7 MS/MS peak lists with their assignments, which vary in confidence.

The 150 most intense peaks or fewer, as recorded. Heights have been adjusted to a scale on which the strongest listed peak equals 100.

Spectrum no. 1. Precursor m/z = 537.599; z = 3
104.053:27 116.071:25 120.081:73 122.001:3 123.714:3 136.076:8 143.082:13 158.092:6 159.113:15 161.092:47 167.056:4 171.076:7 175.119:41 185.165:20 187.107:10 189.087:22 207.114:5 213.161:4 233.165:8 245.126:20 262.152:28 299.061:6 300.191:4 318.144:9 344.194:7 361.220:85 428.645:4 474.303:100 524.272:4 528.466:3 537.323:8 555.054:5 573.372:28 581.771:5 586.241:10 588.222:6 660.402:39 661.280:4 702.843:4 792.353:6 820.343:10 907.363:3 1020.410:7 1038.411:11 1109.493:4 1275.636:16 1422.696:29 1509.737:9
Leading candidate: TSFLDYAMSVIVSR with a sodium ion in place of a proton (+21.982 Da) (unlocalised) (confidence 0.90)
Interpreted peaks: imm M 104.053, imm F 120.081, imm Y 136.076, y1-NH3 158.092, internal SV-CO 159.113, a2 161.092, b2-H2O 171.076, y1 175.119, internal VI-CO 185.165, internal SV 187.107, b2 189.087, internal VI 213.161, y2-NH3 245.126, y2 262.152, internal SVI 300.191, b3-H2O 318.144, y3-NH3 344.194, y3 361.220, y4 474.303, y5 573.372, y10 2+ 581.771, b5 586.241, y6 660.402, y12-H2O 2+ 702.843, a7 792.353, b7 820.343, b9-H2O 1020.410, b9 1038.411, y11 1275.636, y12 1422.696, y13 1509.737

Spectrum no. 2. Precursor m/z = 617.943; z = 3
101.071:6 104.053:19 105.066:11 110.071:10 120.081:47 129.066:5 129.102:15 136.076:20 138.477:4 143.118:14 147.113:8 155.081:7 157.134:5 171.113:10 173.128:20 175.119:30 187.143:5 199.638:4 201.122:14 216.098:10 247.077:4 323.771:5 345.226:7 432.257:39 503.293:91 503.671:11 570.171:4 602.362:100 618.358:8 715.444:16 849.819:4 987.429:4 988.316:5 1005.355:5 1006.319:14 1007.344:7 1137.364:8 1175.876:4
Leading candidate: SQGADSSSFDMIVASGLR plus an aluminium ion in place of three protons (+23.958 Da), site not determined (confidence 0.90)
Interpreted peaks: imm Q 101.071, imm M 104.053, imm F 120.081, internal GA 129.066, internal VA-CO 143.118, internal VA 171.113, y1 175.119, b2 216.098, internal DM 247.077, y3 345.226, y4 432.257, y5 503.293, b6 570.171, y6 602.362, y7 715.444, b10-H2O 988.316, b10 1006.319, b11 1137.364

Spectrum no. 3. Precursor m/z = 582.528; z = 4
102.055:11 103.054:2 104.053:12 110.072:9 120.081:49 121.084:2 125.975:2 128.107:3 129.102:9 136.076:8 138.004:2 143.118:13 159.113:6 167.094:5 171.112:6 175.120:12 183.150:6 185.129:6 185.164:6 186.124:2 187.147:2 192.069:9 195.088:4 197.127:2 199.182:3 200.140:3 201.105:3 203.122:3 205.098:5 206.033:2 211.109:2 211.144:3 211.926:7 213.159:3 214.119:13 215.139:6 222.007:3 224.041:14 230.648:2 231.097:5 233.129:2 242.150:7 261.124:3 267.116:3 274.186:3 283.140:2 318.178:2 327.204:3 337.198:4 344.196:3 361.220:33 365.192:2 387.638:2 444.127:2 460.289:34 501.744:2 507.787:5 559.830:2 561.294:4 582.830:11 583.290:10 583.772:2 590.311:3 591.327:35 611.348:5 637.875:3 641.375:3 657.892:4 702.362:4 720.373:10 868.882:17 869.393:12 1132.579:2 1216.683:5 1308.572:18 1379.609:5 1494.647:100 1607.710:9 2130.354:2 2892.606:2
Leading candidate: VNIVTPDGPVYDADIEMVSVR + a calcium ion in place of two protons (+37.947 Da) (site open) (confidence 0.90)
Interpreted peaks: imm E 102.055, imm M 104.053, imm Y 136.076, y1 175.120, internal IV-CO 185.164, a2 186.124, internal PV 197.127, internal IV 213.159, b2 214.119, y4 2+ 230.648, y2 274.186, b3 327.204, y3-NH3 344.196, y3 361.220, y4 460.289, y9-NH3 2+ 501.744, y5 591.327, y6-H2O 702.362, y6 720.373, b12 1308.572, b13 1379.609, b14 1494.647, b15 1607.710

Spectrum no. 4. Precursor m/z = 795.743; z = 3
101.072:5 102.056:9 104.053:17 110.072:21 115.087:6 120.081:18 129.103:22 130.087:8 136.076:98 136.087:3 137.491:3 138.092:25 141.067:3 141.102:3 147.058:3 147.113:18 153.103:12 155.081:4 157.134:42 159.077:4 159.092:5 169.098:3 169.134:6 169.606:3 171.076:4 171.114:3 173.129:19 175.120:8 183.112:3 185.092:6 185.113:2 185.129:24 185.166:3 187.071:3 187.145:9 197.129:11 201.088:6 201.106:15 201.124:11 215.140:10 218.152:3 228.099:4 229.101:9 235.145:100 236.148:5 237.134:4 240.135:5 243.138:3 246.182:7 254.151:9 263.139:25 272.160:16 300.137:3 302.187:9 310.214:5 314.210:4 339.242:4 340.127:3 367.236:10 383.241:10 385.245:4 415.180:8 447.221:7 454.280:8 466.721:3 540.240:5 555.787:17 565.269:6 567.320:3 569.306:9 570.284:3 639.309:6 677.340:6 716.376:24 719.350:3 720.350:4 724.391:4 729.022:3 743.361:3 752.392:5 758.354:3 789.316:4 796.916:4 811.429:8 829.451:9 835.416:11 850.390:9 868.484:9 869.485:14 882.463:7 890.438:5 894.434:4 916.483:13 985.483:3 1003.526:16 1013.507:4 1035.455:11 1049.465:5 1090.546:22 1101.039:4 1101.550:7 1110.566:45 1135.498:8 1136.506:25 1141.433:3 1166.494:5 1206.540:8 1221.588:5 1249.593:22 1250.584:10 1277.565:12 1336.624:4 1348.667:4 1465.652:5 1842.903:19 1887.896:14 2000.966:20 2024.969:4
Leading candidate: ALSILTVSDHVLTGEETTAE[+14.0157]ER (confidence 0.45) or ALSILTVSDHVLTGEETTAEE[+14.0157]R (confidence 0.45)
Interpreted peaks for the leading candidate: imm E 102.056, imm H 110.072, a2 157.134, y1 175.120, b2 185.129, b3-H2O 254.151, b3 272.160, internal LSI 314.210, internal SDH 340.127, b4-H2O 367.236, b4 385.245, y3 447.221, y6 720.350, y13 2+ 743.361, y9 1035.455, y20 2+ 1101.039, y20 2+ iso1 1101.550, y10 1136.506, y11 1249.593, y12 1348.667, y17 1887.896, y18 2000.966

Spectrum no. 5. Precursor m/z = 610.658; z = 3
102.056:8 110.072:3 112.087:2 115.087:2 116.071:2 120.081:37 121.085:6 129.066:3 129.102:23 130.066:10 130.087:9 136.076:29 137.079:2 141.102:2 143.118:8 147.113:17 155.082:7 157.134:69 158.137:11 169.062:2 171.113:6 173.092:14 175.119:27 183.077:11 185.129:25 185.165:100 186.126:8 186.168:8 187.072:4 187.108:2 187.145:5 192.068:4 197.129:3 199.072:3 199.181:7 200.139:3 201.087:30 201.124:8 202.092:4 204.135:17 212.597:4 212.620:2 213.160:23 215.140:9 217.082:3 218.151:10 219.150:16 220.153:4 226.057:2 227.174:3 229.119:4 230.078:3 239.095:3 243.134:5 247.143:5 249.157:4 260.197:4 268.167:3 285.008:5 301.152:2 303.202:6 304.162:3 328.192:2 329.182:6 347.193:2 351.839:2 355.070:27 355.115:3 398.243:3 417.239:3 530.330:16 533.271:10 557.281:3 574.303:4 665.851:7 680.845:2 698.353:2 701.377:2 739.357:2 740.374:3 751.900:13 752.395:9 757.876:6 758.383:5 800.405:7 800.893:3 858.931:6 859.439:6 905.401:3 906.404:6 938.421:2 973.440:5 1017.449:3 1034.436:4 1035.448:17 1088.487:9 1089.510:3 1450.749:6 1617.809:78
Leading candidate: LVDTAGIRETEDIVE[+14.0157]R (confidence 0.85) or none of these (confidence 0.15)
Mods: methylation on E15
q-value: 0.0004
Interpreted peaks: imm E 102.056, imm R-NH3 112.087, y1 175.119, a2 185.165, a2 iso1 186.168, b2 213.160, y2-NH3 301.152, b3 328.192, y3 417.239, y4 530.330, y11 2+ 665.851, b13-H2O 2+ 698.353, y12 2+ 701.377, y13 2+ 751.900, y13 2+ iso1 752.395, y14-H2O 2+ 800.405, y14-NH3 2+ 800.893, y15 2+ 858.931, y15 2+ iso1 859.439, y14 1617.809

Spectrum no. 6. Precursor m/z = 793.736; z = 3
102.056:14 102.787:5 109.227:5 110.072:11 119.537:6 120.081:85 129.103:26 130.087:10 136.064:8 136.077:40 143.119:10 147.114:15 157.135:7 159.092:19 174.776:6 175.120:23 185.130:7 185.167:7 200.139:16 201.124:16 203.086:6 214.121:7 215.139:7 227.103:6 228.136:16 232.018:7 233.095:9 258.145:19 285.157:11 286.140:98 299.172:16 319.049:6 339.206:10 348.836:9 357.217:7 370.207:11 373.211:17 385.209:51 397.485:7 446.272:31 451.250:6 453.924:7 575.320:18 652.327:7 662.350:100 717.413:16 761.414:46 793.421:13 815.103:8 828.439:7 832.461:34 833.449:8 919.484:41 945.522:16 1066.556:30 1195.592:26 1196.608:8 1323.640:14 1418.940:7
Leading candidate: GDIVIGNLSWQEFSAVSESALR selected as M+1 (confidence 0.75) or GDIVIGN[+0.9840]LSWQEFSAVSESALR (confidence 0.20)
Interpreted peaks for the leading candidate: imm E 102.056, imm F 120.081, internal AL-CO 157.135, imm W 159.092, y1 175.120, internal AL 185.130, internal NL-CO 200.139, internal LS 201.124, internal NL 228.136, a3 258.145, internal IGN 285.157, b3 286.140, b4 385.209, y4 446.272, y5 575.320, b7-NH3 652.327, y6 662.350, y7 761.414, y8 832.461, y9 919.484, y10 1066.556, y11 1195.592, y12 1323.640

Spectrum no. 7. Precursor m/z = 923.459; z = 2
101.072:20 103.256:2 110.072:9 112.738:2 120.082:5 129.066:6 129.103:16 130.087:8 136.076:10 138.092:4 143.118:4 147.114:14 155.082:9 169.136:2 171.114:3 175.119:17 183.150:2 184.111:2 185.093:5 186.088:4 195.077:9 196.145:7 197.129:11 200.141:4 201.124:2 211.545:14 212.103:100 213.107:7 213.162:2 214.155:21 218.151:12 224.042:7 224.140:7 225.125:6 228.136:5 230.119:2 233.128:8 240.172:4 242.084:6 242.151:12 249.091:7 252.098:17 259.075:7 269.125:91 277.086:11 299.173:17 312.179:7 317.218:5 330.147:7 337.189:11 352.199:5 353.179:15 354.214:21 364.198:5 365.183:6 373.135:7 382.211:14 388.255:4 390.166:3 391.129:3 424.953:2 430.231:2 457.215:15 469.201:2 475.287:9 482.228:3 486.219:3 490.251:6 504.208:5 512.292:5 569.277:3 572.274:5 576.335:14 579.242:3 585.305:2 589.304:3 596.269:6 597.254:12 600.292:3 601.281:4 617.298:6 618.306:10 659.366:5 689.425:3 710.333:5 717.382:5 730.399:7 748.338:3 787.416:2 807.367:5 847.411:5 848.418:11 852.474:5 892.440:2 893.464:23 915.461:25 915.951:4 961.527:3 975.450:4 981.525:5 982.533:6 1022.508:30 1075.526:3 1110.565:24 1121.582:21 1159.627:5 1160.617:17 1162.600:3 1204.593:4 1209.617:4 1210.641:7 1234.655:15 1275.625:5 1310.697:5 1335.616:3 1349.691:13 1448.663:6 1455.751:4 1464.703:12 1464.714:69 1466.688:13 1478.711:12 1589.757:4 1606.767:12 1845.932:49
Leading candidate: NPGIPYENIMVQE[+14.0157]AEK (confidence 0.45) or NPGIPYENIMVQEAE[+14.0157]K (confidence 0.45)
Interpreted peaks for the leading candidate: imm Q 101.072, y1-H2O 129.103, y1-NH3 130.087, imm Y 136.076, y1 147.114, a2 184.111, b2-NH3 195.077, b2 212.103, b2 iso1 213.107, b3-NH3 252.098, b3 269.125, a4 354.214, b4-H2O 364.198, b4-NH3 365.183, b4 382.211, internal PYE 390.166, y4 490.251, internal PYEN 504.208, y5-H2O 600.292, y5-NH3 601.281, internal PYENI 617.298, y5 618.306, y6 717.382, internal PYENIM 748.338, y7 848.418, y10 1204.593, y12 1464.703

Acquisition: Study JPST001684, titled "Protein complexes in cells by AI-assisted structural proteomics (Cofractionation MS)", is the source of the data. The sample comes from Bacillus subtilis subsp. subtilis str. 168. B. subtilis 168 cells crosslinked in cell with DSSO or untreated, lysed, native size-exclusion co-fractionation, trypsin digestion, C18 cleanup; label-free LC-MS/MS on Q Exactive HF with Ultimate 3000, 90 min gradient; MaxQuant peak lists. For digestion, trypsin was used.